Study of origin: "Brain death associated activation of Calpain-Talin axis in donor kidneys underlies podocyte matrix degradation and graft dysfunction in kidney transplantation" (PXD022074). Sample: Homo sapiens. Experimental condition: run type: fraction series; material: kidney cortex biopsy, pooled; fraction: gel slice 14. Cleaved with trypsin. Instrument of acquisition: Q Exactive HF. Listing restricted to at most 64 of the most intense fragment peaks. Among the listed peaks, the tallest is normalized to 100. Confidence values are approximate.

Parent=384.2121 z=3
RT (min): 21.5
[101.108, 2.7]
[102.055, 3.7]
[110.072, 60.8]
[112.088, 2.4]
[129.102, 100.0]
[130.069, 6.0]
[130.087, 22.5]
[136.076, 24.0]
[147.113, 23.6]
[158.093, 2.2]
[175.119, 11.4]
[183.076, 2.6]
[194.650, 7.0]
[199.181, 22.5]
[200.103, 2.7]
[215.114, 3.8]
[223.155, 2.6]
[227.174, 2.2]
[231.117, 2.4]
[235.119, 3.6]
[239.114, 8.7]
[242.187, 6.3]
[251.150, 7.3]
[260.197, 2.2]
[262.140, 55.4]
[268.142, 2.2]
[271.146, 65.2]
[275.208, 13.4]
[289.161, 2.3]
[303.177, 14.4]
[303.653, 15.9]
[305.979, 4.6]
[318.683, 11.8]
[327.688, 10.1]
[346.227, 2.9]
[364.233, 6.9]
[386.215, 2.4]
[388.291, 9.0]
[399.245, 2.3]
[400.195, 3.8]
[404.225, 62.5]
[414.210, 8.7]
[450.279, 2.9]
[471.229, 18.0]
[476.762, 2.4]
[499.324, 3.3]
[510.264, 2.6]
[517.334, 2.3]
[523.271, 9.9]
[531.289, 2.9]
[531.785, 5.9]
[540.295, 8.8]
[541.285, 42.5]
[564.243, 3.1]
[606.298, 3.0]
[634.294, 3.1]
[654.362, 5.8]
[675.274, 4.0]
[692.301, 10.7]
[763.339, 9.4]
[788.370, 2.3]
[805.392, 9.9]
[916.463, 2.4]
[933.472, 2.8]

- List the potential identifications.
  #1 AQRDYELKK: 99%

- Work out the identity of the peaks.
  y1 = 147.113, y2 = 275.208, y3 = 388.291, y3++ = 194.650, y4 = 517.334, y8++ = 540.295, b2 = 200.103, b4 = 471.229, b5 = 634.294, b6 = 763.339, y1-H2O = 129.102, y1-NH3 = 130.087, y4-H2O = 499.324, y8-H2O++ = 531.289, y8-NH3++ = 531.785, b2-NH3 = 183.076, a5 = 606.298, internal QRD = 400.195, internal RDYE = 564.243, immonium K = 101.108, immonium E = 102.055, immonium R-NH3 = 112.088, immonium Y = 136.076
Probable second peptide in the scan: LLHTAGR/2 at m/z 384.23, with y1 = 175.119, b2 = 227.174, y3 = 303.177, b3 = 364.233, y4 = 404.225, y5 = 541.285